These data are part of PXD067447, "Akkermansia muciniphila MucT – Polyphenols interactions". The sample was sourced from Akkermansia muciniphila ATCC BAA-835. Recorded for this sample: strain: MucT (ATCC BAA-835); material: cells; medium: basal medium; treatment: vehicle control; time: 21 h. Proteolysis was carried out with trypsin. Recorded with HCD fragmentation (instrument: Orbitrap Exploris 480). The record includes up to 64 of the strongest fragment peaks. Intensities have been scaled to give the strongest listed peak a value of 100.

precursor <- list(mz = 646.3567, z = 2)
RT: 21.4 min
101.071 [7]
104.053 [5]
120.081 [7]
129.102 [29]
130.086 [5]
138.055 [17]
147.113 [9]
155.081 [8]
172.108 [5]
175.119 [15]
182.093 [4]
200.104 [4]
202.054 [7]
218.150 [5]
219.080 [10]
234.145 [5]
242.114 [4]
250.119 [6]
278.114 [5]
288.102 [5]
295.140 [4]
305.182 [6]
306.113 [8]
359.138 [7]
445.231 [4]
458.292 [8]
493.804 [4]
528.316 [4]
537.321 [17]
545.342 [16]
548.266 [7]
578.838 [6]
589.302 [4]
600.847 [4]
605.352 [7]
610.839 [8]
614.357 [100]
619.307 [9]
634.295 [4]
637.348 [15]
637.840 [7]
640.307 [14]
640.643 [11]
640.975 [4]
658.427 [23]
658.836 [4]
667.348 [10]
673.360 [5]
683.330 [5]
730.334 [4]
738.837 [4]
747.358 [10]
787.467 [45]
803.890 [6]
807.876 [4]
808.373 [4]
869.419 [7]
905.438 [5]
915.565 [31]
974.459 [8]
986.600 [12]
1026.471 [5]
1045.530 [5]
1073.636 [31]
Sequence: AM[+15.9949]SAKELSALVR
Est. probability: 99%
Could also be: n/a
Modified residues: oxidation on M2
Molecular formula: C54H98N16O18S
Precursor error: +1.8 ppm
Share of listed intensity explained: 59%
Bond coverage: 9 of 11
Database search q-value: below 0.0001
From protein: Large ribosomal subunit protein uL29 (rpmC, B2UMT1)
Protein positions: 12-23
Protein's organism: Akkermansia muciniphila
Order taken from the database: S8-A9, L10-V11
Ion assignments:
* 104.05 = Imm-M
* 155.08 = b2-CH4SO
* 175.12 = y1
* 219.08 = b2
* 242.11 = b3-CH4SO
* 278.11 = a3
* 288.10 = b3-H2O
* 306.11 = b3
* 359.14 = b4-H2O
* 493.80 = y9++
* 528.32 = y5-NH3
* 537.32 = y10++
* 545.34 = y5
* 578.84 = y11-CH4SO++
* 610.84 = y11++
* 614.36 = precursor-CH4SO++
* 634.30 = b6
* 637.35 = precursor-H2O++
* 637.84 = precursor-NH3++
* 658.43 = y6
* 787.47 = y7
* 905.44 = b9
* 915.57 = y8
* 986.60 = y9
* 1073.64 = y10